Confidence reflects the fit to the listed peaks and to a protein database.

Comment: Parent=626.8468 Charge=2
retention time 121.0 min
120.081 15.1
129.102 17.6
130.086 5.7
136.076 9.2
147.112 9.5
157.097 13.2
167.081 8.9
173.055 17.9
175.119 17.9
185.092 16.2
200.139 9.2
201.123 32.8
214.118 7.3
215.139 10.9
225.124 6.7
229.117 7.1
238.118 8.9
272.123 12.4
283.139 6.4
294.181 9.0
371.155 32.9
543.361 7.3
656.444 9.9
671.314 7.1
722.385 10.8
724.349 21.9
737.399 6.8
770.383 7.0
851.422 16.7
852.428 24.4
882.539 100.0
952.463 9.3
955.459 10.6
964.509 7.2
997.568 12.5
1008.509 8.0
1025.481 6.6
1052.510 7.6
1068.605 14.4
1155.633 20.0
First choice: PSADPELALALR, 0.99
Molecular formula: C55H93N15O18; Calculated mass: 1251.6823 Da; Share of listed intensity explained: 45%; Cleavages seen: 7 of 11; Protein match: 26S proteasome non-ATPase regulatory subunit 4 (PSMD4, P55036); Position in protein: 210-221; Precursor neutral mass: 1251.679 Da; Order not fixed by the main ion series: P5-E6, A8-L11
Peaks accounted for: a2 157.10, b2-18 167.08, y1 175.12, b2 185.09, b3-18 238.12, b4 371.16, y5 543.36, y6 656.44, y8 882.54, y9 997.57, y10 1068.61, y11 1155.63

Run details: The biological material was derived from Homo sapiens. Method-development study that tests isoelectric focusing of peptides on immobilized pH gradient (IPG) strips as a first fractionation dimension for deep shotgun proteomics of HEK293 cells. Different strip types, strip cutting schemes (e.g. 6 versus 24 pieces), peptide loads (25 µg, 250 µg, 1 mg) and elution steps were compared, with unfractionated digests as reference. Sample conditions: run type: fraction series; strain: HEK293; material: cells; dose: 250 µg peptide; fraction: 01. Note that fragmentation was by HCD.